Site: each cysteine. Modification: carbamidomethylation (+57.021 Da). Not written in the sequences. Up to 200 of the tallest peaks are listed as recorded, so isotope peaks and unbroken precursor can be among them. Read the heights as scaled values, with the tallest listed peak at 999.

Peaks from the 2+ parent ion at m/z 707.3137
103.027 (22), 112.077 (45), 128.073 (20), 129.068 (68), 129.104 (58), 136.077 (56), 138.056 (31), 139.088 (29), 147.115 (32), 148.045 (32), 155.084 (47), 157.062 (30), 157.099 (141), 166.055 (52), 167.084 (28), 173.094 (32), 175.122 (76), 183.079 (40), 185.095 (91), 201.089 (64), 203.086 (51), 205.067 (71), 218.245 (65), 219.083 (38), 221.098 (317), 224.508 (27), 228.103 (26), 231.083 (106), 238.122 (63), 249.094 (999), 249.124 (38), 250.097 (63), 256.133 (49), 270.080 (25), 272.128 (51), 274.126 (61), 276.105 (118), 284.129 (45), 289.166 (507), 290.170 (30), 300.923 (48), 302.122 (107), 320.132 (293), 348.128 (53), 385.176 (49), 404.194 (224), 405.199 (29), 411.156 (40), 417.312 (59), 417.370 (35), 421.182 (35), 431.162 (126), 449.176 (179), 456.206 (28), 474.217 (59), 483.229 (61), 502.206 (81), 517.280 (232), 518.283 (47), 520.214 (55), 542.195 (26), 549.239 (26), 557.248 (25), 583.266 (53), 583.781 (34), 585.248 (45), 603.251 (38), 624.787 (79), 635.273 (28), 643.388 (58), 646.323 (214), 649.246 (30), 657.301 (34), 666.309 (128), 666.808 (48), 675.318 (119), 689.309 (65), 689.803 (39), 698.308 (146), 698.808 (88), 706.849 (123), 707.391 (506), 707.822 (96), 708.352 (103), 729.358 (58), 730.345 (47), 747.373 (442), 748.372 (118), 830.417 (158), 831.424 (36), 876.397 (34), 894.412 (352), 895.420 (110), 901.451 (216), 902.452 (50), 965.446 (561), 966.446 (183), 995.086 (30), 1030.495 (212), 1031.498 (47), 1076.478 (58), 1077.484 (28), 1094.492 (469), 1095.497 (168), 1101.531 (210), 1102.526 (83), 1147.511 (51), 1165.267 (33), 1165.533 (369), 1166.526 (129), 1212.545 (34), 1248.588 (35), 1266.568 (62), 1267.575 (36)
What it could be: {"M[+15.9949]TAEAM[+15.9949]TELDNR": "confident, 99%"}
Modified residues: oxidation on M1 and oxidation on M6
Molecular formula: C54H92N16O24S2
Theoretical neutral mass: 1412.5912 Da
Cleavages seen: 11 of 11
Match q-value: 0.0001
Peak labels:
int. TA-H2O: 155.08
int. TA: 173.09
y1: 175.12
int. AE-H2O: 183.08
b2-CH4SO: 185.10
int. AE: 201.09
int. AM[+15.9949]: 219.08
a2: 221.10
b2-H2O: 231.08
b2: 249.09
b2 13C: 250.10
b3-CH4SO: 256.13
int. AEA: 272.13
y2: 289.17
y2 13C: 290.17
b3-H2O: 302.12
b3: 320.13
int. EAM[+15.9949]: 348.13
b4-CH4SO: 385.18
y3: 404.19
y3 13C: 405.20
a4: 421.18
b4-H2O: 431.16
b4: 449.18
y8++: 483.23
b5-H2O: 502.21
y4: 517.28
y4 13C: 518.28
b5: 520.21
y10++: 583.27
b6-CH4SO: 603.25
y11-H2O++: 624.79
y5: 646.32
b6-H2O: 649.25
prec-CH4SO++: 675.32
prec-H2O++: 698.31
prec-H2O++ 13C: 698.81
y6-H2O: 729.36
y6-NH3: 730.35
y6: 747.37
y6 13C: 748.37
y7-CH4SO: 830.42
y7-CH4SO 13C: 831.42
y7-H2O: 876.40
y7: 894.41
y7 13C: 895.42
y8-CH4SO: 901.45
y8-CH4SO 13C: 902.45
y8: 965.45
y8 13C: 966.45
y9-CH4SO: 1030.50
y9-CH4SO 13C: 1031.50
y9-H2O: 1076.48
y9-H2O 13C: 1077.48
y9: 1094.49
y9 13C: 1095.50
y10-CH4SO: 1101.53
y10-CH4SO 13C: 1102.53
y10-H2O: 1147.51
y10: 1165.53
y11: 1266.57
y11 13C: 1267.58

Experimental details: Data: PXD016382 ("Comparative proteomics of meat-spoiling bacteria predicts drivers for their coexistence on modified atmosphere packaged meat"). Sample details: material: bacterial cells; medium: meat simulation medium; time: exponential growth phase. The peptides come from proteins digested with trypsin. The measurements used Q Exactive HF-X as the mass spectrometer and HCD for fragmentation.